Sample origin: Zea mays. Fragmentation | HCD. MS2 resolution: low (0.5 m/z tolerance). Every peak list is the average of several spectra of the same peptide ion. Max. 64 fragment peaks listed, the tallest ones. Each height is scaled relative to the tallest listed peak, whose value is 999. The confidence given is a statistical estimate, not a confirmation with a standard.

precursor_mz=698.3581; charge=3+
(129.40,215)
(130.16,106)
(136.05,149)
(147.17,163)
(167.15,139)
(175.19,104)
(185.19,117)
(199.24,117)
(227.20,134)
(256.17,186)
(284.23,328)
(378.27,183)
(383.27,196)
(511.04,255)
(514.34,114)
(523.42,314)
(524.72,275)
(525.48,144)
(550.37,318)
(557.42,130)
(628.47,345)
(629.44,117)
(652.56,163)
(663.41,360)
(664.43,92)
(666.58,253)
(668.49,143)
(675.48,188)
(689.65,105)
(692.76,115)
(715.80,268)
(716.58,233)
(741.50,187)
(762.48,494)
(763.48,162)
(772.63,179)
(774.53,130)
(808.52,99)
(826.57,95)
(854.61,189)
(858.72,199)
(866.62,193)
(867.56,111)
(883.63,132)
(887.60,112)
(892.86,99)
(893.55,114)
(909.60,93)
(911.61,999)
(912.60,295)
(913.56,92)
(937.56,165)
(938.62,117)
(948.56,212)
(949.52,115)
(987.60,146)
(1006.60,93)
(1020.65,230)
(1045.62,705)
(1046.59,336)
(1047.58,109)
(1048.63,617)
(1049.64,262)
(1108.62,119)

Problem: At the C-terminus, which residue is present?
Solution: Lysine, K.

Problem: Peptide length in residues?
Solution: It contains 19 residues.

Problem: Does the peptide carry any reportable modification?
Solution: Yep: carbamidomethylation on C17.

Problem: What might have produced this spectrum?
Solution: RPTASDLLGHPWVIGDC(cam)AK
Match confidence: 99%

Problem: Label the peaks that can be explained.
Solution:
| m/z | ion |
|---|---|
| 147.17 | y_1 +K |
| 378.27 | y_3 +C(cam)A |
| 550.37 | y_5 +GD |
| 663.41 | y_6 +I |
| 762.48 | y_7 +V |
| 948.56 | y_8 +W |
| 1045.62 | y_9 +P |
| 523.42 | y_9++ |
| 628.47 | b_6 |
| 741.50 | b_7 +L |
| 854.61 | b_8 +L |
| 911.61 | b_9 +G |
| 1048.63 | b_10 +H |
| 666.58 | b_12++ +PW |
| 772.63 | b_14++ +VI |
| 858.72 | b_16++ +GD |
| 893.55 | b_9-H2O |
| 826.57 | a_8 |
| 692.76 | prec-H2O+++ |
| 629.44 | b_6 M+1 |
| 664.43 | y_6 M+1 |
| 763.48 | y_7 M+1 |
| 912.60 | b_9 M+1 |
| 949.52 | y_8 M+1 |
| 1046.59 | y_9 M+1 |
| 1049.64 | b_10 M+1 |